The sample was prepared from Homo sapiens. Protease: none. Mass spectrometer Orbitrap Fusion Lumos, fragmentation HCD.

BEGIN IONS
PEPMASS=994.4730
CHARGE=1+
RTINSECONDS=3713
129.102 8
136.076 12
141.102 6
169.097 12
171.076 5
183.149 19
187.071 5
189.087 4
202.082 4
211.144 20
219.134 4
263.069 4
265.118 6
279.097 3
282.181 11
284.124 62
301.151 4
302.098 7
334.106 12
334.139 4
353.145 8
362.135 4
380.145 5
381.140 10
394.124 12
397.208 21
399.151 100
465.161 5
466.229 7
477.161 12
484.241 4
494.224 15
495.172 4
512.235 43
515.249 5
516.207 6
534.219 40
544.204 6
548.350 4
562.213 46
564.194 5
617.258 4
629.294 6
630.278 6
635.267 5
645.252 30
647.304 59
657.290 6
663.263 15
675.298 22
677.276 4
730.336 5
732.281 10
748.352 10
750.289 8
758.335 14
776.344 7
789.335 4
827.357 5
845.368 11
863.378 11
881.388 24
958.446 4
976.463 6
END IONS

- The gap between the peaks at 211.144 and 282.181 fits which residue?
  For a gap of 71.037, the match is alanine (A), with residue mass 71.037.

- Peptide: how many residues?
  It has 9 residues.

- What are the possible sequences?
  {"LPADDYTSL": "99%"}

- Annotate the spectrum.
  219.134 → y2 +SL
881.388 → y8
211.144 → b2 +LP
282.181 → b3 +A
397.208 → b4 +D
512.235 → b5 +D
675.298 → b6 +Y
776.344 → b7 +T
863.378 → b8 +S
494.224 → b5-H2O
657.290 → b6-H2O
758.335 → b7-H2O
845.368 → b8-H2O
183.149 → a2
484.241 → a5
647.304 → a6
748.352 → a7
976.463 → precursor-H2O
284.124 → int. PAD
302.098 → int. ADD
362.135 → int. DYT-H2O
380.145 → int. DYT
394.124 → int. DDY
399.151 → int. PADD
465.161 → int. ADDY
495.172 → int. DDYT
562.213 → int. PADDY
663.263 → int. PADDYT
136.076 → imm. Y

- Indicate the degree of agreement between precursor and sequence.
  Using the theoretical m/z of 994.4728, one obtains an error of +0.2 ppm.

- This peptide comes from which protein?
  Epithelial splicing regulatory protein 2 (ESRP2, Q9H6T0), residues 699 to 707.

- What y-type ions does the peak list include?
  y2 and y8.